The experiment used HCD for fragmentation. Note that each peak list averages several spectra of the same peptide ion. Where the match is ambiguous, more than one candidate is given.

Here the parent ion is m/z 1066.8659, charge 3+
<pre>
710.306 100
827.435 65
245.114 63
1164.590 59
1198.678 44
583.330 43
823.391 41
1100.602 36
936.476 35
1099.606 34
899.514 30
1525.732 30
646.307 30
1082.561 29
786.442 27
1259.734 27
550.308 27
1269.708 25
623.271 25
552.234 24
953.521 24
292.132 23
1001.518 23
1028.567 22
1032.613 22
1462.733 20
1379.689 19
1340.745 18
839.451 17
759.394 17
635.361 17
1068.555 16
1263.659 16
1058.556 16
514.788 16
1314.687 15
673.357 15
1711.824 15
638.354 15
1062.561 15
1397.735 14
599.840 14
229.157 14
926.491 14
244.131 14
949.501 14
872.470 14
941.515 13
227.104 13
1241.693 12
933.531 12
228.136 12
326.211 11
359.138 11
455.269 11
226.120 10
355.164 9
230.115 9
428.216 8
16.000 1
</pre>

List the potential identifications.
SITKDQIIEAVAAM(+15.99)SVM(+15.99)DVVELISAM(+15.99)EEK
P(correct): 0.99

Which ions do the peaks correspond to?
{"244.131": "internal-KD", "514.788": "b9^2", "550.308": "b10^2", "552.234": "y4", "599.840": "b11^2", "623.271": "y5", "635.361": "b12^2", "646.307": "y6-64", "673.357": "b6", "710.306": "y6", "759.394": "y7-64", "786.442": "b7", "823.391": "y7", "872.470": "y8-64", "899.514": "b8", "936.476": "y8", "1001.518": "y9-64", "1028.567": "b9", "1058.556": "b20-18^2", "1099.606": "b10", "1100.602": "y10-64", "1164.590": "y10", "1198.678": "b11", "1263.659": "y11", "1269.708": "b12", "1314.687": "y12-64", "1340.745": "b13", "1525.732": "y13", "1711.824": "y15"}

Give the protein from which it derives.
Large ribosomal subunit protein bL12 (rplL, P0A7K2), residues 2 to 30.